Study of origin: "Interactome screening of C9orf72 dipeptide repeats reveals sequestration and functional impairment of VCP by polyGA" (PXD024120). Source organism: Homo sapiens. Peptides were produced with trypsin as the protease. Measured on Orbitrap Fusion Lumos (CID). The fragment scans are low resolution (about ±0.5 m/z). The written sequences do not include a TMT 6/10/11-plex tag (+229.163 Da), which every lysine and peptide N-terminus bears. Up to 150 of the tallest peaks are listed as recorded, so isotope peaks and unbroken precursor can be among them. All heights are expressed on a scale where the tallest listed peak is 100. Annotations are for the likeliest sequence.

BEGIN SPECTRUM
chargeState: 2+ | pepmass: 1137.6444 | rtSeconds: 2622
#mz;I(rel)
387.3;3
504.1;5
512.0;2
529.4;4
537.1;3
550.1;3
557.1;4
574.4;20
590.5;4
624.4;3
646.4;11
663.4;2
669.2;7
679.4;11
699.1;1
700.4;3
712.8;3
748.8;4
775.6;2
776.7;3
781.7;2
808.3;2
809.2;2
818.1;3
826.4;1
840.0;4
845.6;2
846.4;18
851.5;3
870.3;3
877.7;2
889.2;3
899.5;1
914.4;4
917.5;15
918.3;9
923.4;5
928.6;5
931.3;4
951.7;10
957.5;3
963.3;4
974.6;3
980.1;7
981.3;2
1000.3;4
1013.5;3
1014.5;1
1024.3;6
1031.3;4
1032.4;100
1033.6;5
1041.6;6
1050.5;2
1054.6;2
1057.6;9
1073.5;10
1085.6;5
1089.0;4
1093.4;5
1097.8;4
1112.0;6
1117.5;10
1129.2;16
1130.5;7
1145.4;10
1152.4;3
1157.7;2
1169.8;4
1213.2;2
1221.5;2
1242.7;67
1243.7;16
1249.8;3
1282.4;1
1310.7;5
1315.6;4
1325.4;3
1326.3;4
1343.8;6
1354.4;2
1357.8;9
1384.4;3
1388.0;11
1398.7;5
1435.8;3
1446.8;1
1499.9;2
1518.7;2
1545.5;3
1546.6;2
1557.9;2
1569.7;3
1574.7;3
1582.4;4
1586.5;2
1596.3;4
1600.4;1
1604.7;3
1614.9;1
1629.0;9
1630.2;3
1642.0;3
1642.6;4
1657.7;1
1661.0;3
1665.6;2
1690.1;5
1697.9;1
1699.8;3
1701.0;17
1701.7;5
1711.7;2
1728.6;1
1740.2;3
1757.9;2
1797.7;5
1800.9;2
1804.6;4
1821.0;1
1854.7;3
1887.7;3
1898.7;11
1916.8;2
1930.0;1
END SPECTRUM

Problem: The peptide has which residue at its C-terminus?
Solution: K = lysine.

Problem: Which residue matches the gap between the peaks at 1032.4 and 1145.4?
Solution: The interval measures 113.0 and matches leucine or isoleucine (L/I), residue mass 113.1.

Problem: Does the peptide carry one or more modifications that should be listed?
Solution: No, nothing to report.

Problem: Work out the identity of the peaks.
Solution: b8 = 1032.4, y7 = 1242.7, y3 = 574.4, b6 = 846.4, b12 = 1701.0, y7 isotope = 1243.7, b7 = 917.5, b14 = 1898.7, y8 2+ = 679.4, b4 = 646.4, a9 = 1117.5, b9 = 1145.4, y8 = 1357.8, y11 = 1629.0, b7 isotope = 918.3, b11 = 1343.8, b8 isotope = 1033.6, a11 = 1315.6, y12 = 1757.9, y10 = 1499.9

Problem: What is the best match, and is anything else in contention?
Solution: SAEEEAADLPTKPTK
ID confidence: 99%

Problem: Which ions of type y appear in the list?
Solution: y3, y7, y8, y10, y11 and y12.